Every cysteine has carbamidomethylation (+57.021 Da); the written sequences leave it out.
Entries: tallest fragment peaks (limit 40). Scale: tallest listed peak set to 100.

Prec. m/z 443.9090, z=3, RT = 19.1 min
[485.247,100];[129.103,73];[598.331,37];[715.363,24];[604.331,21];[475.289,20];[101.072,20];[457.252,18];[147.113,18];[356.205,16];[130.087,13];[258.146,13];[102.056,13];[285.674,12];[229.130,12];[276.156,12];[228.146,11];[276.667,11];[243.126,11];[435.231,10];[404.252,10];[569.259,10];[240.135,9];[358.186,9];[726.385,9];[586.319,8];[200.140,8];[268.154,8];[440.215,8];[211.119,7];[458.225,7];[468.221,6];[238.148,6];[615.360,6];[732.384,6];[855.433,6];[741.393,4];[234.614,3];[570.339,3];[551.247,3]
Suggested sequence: ARQELQEAKEK
Est. probability: 99%
Mass error: +0.3 ppm | Intensity explained: 85% | Cleavages seen: 9 of 10 | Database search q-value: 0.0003 | Source protein: Nuclear mitotic apparatus protein 1 (NUMA1, Q14980) | Neutral mass: 1328.705 Da | Order not shown by the fragments: A1-R2
Assigned peaks:
[485.247,100] b_4;[129.103,73] y_1-H2O;[598.331,37] b_5;[715.363,24] y_6-NH3;[604.331,21] y_5;[475.289,20] y_4;[101.072,20] immonium Q;[457.252,18] a_4;[147.113,18] y_1;[356.205,16] b_3;[130.087,13] y_1-NH3;[258.146,13] y_2-H2O;[102.056,13] immonium E;[285.674,12] unknown;[229.130,12] unknown;[276.156,12] y_2;[228.146,11] b_2;[276.667,11] unknown;[243.126,11] b_4++;[435.231,10] unknown;[404.252,10] y_3;[569.259,10] unknown;[240.135,9] unknown;[358.186,9] y_6-NH3++;[726.385,9] b_6;[586.319,8] y_5-H2O;[200.140,8] internal AK;[268.154,8] unknown;[440.215,8] unknown;[211.119,7] b_2-NH3;[458.225,7] internal EAKE;[468.221,6] b_4-NH3;[238.148,6] y_4++;[615.360,6] unknown;[732.384,6] y_6;[855.433,6] b_7;[741.393,4] unknown;[234.614,3] b_4-NH3++;[570.339,3] a_5;[551.247,3] unknown

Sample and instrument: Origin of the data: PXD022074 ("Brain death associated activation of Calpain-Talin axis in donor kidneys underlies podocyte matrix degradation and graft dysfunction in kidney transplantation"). The sample comes from Homo sapiens. Recorded for this sample: run type: fraction series; material: kidney cortex biopsy, pooled; fraction: gel slice 04. Digestion of the proteins employed trypsin. The measurements were made on Q Exactive HF.